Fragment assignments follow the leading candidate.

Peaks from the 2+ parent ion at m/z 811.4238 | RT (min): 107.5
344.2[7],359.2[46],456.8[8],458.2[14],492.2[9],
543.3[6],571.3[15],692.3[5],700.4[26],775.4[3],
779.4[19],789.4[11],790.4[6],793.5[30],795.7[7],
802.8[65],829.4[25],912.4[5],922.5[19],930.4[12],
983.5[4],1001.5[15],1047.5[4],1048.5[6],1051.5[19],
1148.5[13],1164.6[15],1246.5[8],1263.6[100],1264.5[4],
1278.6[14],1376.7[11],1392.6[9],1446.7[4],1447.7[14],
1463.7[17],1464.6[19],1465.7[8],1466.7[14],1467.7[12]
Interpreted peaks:
mz,ion
359.2,y3 +IAR
692.3,y6 +AFD
793.5,y7 +T
922.5,y8 +E
1051.5,y9 +E
1164.6,y10 +L
1278.6,y11 +N
344.2,b1 +(+229.16)-N
458.2,b2 +N
571.3,b3 +L
700.4,b4 +E
829.4,b5 +E
930.4,b6 +T
1001.5,b7 +A
1148.5,b8 +F
1263.6,b9 +D
1376.7,b10 +I
1447.7,b11 +A
775.4,y7-H2O
912.4,b6-H2O
983.5,b7-H2O
1246.5,b9-NH3
543.3,a3
802.8,prec-H2O(2+)
1264.5,b9 M+1
Proposed sequence: (+229.16)-NNLEETAFDIAR, probability 0.99
PTMs: a TMT 6/10/11-plex tag on the N-terminus
Molecular formula: C67[13C]4H113N18[15N]O24
Calculated mass: 1620.8310 Da
Intensity explained: 77%
Bonds covered: 11 of 11
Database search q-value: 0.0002
Protein match: Ankyrin repeat domain-containing protein 49 (ANKRD49, Q8WVL7)
Precursor neutral mass: 1620.833 Da
Stretches of unproven order: none

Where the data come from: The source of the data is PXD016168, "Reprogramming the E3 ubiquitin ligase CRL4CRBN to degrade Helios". This sample is of Homo sapiens origin. Sample conditions: run type: fraction series; strain: Jurkat; material: cells; health: T-cell acute lymphoblastic leukemia cell line; time: 4 hours; tmt channels: vehicle (DMSO) x3, ALV1 1 µM, ALV2 1 µM; fraction: 1. The protease here was trypsin. The spectra come from Orbitrap Fusion Lumos, and fragmentation was by CID. MS2 resolution: low (0.5 m/z tolerance).